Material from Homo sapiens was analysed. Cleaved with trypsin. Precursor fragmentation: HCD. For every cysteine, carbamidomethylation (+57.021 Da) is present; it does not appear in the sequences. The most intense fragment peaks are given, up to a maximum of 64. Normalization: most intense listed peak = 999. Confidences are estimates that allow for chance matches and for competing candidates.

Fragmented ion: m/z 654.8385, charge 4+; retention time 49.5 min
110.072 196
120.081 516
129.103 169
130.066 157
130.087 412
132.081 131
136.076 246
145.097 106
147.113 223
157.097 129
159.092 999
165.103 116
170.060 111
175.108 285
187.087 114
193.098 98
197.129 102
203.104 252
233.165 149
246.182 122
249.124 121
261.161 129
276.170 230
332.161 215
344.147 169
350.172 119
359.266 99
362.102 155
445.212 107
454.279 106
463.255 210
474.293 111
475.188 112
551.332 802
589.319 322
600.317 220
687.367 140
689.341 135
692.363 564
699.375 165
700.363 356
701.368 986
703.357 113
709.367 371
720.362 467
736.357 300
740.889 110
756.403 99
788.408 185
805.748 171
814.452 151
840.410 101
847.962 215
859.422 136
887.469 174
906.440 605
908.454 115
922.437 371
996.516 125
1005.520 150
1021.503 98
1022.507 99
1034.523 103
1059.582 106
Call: TTFIVHGFRPTGSPPVWM(ox)DDLVK
Chance of being right: 98%
Mods: oxidation on M18
Monoisotopic mass: 2615.3206 Da
Mass error: +1.6 ppm
Intensity explained: 56%
Protein match: Lipase member H (LIPH, Q8WWY8)
Residues: 71-93
Species: Homo sapiens
Observed mass: 2615.325 Da
Peak annotations:
ion	m/z
y(1)	147.113
y(2)	246.182
y(3)	359.266
y(4)	474.293
y(5)	589.319
y(6)	736.357
y(7)	922.437
y(8)	1021.503
b(2)	203.104
b(3)	350.172
b(4)	463.255
b(6)	699.375
b(7)	756.403
b(9)	1059.582
b(13)++	701.368
b(16)++	847.962
y(1)-H2O	129.103
y(1)-NH3	130.087
b(3)-H2O	332.161
b(13)-H2O++	692.363
b(14)-H2O++	740.889
b(18)-H2O++	1005.520
a(2)	175.108
int(PV)	197.129
int(FI-CO)	233.165
int(TF)	249.124
int(FI)	261.161
int(DDL)	344.147
H immonium	110.072
F immonium	120.081
W immonium	159.092
y(8) isotope	1022.507